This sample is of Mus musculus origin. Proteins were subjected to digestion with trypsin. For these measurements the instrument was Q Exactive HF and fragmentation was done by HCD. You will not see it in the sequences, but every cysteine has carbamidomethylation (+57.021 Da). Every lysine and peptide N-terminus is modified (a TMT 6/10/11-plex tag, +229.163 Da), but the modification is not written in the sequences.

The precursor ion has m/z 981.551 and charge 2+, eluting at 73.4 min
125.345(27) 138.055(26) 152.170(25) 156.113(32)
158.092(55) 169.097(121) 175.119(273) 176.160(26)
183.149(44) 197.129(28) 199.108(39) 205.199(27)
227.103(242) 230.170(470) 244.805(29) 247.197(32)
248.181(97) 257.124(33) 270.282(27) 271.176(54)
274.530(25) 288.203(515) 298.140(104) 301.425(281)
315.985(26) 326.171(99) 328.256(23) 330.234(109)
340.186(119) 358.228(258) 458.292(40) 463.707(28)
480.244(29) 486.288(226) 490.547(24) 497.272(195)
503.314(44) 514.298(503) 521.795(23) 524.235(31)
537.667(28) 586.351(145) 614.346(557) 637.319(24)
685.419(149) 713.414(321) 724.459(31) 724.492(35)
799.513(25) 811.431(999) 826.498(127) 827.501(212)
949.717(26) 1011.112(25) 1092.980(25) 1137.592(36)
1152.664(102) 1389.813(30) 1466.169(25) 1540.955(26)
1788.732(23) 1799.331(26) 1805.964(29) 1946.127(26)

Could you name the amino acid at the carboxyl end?
Arginine, R.

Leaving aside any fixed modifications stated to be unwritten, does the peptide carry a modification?
Nope.

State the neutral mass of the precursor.
It is 1961.087 Da, since (m/z − 1.00728) × 2 gives that value.

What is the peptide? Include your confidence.
QQQVLPLDPAEPEIR, 99%

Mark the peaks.
y1-NH3+ = 158.09, internal-PA = 169.10, y1+ = 175.12, internal-EP-CO = 199.11, internal-EP = 227.10, tag ion = 230.17, internal-QQ = 257.12, y2-NH3+ = 271.18, y2+ = 288.20, internal-PAE = 298.14, internal-PLD = 326.17, a1+ = 330.23, internal-PEI = 340.19, b1+ = 358.23, a2+ = 458.29, b2+ = 486.29, y4-NH3+ = 497.27, y4+ = 514.30, internal-PAEPE = 524.24, a3+ = 586.35, b3+ = 614.35, internal-PAEPEI = 637.32, a4+ = 685.42, b4+ = 713.41, y7+ = 811.43, b5+ = 826.50